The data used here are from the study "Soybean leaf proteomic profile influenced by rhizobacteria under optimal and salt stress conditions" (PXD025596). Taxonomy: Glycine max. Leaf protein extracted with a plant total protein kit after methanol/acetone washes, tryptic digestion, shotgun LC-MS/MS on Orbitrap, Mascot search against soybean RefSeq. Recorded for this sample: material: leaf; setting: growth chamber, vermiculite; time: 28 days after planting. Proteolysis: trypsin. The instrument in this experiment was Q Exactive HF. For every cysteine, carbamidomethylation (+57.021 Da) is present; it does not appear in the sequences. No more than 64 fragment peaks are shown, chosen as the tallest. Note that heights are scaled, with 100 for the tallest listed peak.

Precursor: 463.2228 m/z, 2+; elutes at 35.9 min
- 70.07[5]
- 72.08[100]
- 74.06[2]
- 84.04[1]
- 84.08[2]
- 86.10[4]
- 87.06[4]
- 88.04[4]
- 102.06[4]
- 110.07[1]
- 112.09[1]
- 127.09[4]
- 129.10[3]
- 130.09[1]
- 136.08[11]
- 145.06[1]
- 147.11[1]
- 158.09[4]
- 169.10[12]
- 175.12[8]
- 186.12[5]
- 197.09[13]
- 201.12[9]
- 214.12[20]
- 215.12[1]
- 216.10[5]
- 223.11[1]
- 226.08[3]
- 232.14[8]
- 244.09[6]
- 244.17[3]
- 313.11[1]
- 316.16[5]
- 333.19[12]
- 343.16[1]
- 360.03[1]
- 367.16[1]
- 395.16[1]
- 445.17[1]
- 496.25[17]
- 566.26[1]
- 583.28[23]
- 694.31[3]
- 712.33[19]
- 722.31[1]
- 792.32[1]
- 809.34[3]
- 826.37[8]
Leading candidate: VNESYTGR
P(correct): 99%
Elemental formula: C38H60N12O15
Theoretical neutral mass: 924.4301 Da
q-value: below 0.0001
Peak assignments:
- Imm-V, 72.08
- Imm-T, 74.06
- Imm-E-H2O, 84.04
- Imm-N, 87.06
- Imm-E, 102.06
- Imm-R-NH3, 112.09
- Imm-Y, 136.08
- y1-NH3, 158.09
- y1, 175.12
- a2, 186.12
- b2-NH3, 197.09
- b2, 214.12
- y2-NH3, 215.12
- internal NE-CO, 216.10
- internal NE-H2O, 226.08
- y2, 232.14
- internal NE, 244.09
- y3-NH3, 316.16
- y3, 333.19
- b3, 343.16
- y4, 496.25
- y5, 583.28
- b6, 694.31
- y6, 712.33
- y7-NH3, 809.34
- y7, 826.37